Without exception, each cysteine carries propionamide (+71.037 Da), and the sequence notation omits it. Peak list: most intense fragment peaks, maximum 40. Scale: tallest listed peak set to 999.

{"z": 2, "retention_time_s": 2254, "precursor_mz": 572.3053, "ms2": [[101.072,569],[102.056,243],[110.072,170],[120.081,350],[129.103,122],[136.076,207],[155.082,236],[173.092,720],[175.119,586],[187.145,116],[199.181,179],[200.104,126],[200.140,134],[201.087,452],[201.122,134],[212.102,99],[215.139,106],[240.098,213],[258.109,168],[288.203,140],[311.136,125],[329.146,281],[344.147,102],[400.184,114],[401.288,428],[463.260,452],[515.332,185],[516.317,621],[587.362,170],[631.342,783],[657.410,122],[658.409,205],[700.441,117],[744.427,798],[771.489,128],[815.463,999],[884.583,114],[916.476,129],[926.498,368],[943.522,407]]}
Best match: AEQALDDLLR (very high, 99%)
PTMs: none | Chemical formula: C48H82N14O18 | Error: +2.5 ppm | Share of listed intensity explained: 74% | Cleavages seen: 8 of 9 | Neutral mass: 1142.596 Da | Order taken from the database: A1-E2
Ions assigned:
  175.119 y1+
  288.203 y2+
  401.288 y3+
  516.317 y4+
  631.342 y5+
  744.427 y6+
  815.463 y7+
  943.522 y8+
  201.087 b2+
  329.146 b3+
  400.184 b4+
  926.498 y8-NH3+
  463.260 y8-H2O++
  311.136 b3-H2O+
  173.092 a2+
  200.104 internal QA
  240.098 internal EQ-H2O
  258.109 internal EQ
  344.147 internal LDD
  101.072 imm Q
  102.056 imm E

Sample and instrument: The digest was prepared with trypsin. Data acquired on Q Exactive.